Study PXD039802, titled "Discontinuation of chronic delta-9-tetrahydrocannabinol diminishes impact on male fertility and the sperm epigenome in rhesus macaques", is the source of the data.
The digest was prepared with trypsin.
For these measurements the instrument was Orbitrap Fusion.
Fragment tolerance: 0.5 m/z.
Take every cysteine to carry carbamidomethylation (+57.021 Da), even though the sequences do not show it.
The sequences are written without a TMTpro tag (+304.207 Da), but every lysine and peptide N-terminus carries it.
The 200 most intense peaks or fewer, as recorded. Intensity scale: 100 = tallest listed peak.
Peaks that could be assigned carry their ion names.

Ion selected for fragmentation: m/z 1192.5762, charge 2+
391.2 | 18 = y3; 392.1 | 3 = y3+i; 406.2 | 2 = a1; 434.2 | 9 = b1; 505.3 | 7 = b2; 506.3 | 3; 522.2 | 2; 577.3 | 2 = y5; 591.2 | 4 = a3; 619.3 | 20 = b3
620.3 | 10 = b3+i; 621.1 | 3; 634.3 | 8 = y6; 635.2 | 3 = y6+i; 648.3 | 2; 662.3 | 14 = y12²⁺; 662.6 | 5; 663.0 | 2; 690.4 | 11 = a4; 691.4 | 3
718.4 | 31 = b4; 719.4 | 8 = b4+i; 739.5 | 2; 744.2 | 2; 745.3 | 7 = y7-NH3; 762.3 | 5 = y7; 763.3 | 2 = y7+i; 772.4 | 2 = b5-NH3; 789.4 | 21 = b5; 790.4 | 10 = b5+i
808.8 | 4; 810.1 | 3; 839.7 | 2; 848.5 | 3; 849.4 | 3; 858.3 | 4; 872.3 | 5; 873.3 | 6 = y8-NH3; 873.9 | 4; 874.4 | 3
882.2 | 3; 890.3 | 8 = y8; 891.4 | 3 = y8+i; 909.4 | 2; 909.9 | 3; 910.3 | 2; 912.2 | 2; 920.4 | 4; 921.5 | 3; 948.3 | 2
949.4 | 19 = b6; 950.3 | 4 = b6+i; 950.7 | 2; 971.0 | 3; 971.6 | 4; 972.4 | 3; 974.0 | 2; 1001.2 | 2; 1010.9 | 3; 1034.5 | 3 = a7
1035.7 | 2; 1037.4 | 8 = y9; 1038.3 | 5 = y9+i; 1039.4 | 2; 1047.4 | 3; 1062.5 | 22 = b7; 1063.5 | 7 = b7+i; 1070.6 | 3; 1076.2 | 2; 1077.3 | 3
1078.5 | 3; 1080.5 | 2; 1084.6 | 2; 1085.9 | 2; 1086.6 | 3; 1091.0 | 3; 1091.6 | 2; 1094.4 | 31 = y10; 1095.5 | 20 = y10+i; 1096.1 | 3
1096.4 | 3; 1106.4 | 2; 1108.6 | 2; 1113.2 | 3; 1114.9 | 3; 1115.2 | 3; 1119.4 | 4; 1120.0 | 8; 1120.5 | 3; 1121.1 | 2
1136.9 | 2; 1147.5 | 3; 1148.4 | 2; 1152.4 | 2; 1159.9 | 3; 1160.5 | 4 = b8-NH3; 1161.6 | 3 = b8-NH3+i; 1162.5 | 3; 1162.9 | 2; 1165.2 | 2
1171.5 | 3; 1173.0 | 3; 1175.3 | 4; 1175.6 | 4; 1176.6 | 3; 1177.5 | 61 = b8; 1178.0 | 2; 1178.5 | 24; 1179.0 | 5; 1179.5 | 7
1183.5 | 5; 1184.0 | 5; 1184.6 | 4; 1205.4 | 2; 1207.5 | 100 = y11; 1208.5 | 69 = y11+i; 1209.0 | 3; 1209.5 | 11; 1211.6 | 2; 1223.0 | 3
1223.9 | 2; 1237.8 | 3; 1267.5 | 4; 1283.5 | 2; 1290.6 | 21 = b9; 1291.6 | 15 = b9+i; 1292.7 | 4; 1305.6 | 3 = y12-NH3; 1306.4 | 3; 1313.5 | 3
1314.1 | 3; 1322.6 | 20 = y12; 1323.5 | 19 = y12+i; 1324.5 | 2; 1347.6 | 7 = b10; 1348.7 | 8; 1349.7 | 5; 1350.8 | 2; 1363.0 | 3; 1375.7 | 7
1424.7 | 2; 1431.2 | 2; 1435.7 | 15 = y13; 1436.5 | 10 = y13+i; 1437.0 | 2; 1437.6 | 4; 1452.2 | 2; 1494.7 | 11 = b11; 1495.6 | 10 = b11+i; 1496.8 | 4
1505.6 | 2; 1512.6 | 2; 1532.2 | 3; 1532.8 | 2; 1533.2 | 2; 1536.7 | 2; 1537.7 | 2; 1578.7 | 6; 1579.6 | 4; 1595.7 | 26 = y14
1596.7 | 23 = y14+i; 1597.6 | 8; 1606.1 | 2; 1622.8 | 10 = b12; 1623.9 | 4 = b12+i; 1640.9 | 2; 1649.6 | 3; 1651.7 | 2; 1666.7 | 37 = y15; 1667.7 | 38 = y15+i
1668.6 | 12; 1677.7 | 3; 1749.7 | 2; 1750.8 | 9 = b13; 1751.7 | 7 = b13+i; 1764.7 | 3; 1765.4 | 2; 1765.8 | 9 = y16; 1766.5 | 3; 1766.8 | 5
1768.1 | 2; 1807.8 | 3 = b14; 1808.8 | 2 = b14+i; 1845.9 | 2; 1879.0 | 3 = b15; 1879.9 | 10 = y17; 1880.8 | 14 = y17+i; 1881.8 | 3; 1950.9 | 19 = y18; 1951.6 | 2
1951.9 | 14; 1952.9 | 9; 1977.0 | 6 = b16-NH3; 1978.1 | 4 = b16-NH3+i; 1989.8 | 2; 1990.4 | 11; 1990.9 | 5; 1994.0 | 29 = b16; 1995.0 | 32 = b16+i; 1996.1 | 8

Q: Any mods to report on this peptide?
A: No reportable modification.

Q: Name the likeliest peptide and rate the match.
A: EANVACLDLGFQQGADSER [99%]

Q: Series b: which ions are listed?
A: b1, b2, b3, b4, b5, b6, b7, b8, b9, b10, b11, b12, b13, b14, b15 and b16.